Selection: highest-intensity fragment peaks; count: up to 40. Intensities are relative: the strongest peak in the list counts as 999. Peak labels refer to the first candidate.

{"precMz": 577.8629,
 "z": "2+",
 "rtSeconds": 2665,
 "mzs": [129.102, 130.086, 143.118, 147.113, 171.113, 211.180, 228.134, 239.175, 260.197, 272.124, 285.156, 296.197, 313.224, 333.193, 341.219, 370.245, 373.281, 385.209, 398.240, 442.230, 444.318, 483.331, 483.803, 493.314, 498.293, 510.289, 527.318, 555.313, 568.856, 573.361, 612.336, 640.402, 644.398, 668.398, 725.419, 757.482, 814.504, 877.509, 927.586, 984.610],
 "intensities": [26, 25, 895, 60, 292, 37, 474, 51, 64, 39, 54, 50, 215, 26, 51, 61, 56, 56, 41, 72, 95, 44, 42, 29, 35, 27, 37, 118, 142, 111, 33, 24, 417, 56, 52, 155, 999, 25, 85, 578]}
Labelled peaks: y1-H2O = 129.102 | y1-NH3 = 130.086 | a2 = 143.118 | y1 = 147.113 | b2 = 171.113 | b3 = 228.134 | y2 = 260.197 | int(AEA) = 272.124 | a4 = 313.224 | b4 = 341.219 | a5 = 370.245 | y3 = 373.281 | int(IAEA) = 385.209 | b5 = 398.240 | y4 = 444.318 | y10-H2O²⁺ = 483.803 | b6-H2O = 493.314 | parent-H2O²⁺ = 568.856 | y5 = 573.361 | y6 = 644.398 | y7 = 757.482 | y8 = 814.504 | b10-H2O = 877.509 | y9 = 927.586 | y10 = 984.610
Sequence: GIGLGIAEALLK [confident, 99%]
Mods: none
Backbone bonds with an ion: 10 of 11
Source protein: 3-oxoacyl-(Acyl-carrier-protein) reductase (Celly_0716, F0RBT3)
Position in protein: 13-24
Organism: Cellulophaga lytica

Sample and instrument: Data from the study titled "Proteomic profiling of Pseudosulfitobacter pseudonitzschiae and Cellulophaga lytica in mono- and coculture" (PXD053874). The study covers Cellulophaga lytica and Pseudosulfitobacter pseudonitzschiae. Sample conditions: material: cells from agar colonies; medium: RMAR agar (1.2% agar). The digesting enzyme was trypsin. Setup: Orbitrap Exploris 480, HCD.